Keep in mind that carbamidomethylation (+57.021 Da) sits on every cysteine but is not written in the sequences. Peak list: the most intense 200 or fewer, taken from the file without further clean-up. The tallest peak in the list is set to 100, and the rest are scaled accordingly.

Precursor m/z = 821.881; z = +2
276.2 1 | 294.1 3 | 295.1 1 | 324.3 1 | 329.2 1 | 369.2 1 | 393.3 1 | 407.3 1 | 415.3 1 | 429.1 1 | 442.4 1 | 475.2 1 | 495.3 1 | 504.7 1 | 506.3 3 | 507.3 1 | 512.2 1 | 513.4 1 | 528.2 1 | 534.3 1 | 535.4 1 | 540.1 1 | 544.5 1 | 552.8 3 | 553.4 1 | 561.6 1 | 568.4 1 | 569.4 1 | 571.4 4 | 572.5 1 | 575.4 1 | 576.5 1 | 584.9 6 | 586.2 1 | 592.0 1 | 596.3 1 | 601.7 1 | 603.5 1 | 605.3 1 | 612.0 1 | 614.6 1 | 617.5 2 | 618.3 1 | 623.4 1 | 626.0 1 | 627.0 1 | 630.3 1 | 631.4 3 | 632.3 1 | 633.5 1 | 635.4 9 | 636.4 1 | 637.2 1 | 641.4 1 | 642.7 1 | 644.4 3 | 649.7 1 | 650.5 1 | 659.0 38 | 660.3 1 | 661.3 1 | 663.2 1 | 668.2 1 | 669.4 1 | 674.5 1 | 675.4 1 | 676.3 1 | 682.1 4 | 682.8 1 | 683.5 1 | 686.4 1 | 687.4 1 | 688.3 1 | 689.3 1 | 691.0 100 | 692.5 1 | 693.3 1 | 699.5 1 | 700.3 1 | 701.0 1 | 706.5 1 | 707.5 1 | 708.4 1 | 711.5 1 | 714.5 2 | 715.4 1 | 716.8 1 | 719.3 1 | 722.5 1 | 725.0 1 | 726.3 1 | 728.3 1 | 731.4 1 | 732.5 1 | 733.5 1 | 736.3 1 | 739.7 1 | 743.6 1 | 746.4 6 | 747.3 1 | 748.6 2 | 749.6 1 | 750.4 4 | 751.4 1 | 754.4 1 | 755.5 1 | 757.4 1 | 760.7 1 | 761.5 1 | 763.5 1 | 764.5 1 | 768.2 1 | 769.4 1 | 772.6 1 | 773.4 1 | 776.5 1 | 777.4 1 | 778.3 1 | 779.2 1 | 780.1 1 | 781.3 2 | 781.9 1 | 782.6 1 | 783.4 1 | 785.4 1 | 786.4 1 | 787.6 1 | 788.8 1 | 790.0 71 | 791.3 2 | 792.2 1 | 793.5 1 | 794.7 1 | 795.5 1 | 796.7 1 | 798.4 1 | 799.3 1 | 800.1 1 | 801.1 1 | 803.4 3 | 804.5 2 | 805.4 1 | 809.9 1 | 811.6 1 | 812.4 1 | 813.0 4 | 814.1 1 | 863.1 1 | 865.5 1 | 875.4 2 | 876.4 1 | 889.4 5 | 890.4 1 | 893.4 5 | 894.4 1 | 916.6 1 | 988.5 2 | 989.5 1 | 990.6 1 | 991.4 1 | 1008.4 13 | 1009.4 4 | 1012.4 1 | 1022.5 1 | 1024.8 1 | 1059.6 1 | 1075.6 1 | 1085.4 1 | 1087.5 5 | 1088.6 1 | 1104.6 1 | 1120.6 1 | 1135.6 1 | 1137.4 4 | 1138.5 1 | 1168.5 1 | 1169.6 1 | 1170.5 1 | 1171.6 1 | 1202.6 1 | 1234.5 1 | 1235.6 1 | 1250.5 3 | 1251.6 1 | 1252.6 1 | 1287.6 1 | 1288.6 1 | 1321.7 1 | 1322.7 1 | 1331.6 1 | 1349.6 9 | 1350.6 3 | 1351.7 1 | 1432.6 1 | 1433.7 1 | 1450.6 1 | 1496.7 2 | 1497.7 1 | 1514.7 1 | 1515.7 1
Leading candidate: FDPDRFDDELVM[Oxidation]K
Assignment confidence: confident
Alternatives: n/a
Molecular formula: C72H107N17O25S
Monoisotopic mass: 1641.7345 Da
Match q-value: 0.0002
Observed mass: 1641.747 Da
Order taken from the database: F1-D2, P3-D4, F6-D7, M12-K13
Assigned peaks: y2 = 294.1, y4 = 506.3, y5 = 635.4, y9(2+) = 584.9, y11(2+) = 691.0, b5 = 631.4, b7 = 893.4, b8 = 1008.4, b9 = 1137.4, b10 = 1250.5, b11 = 1349.6, precursor-H2O(2+) = 813.0, y4+i = 507.3, b5+i = 632.3, y5+i = 636.4, b7+i = 894.4, b8+i = 1009.4, b9+i = 1138.5, b10+i = 1251.6, b11+i = 1350.6

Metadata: Peptides were fragmented with CID and the spectra were recorded on Orbitrap Fusion ETD. Fragment tolerance: 0.5 m/z. These are synthetic peptides, not a digest.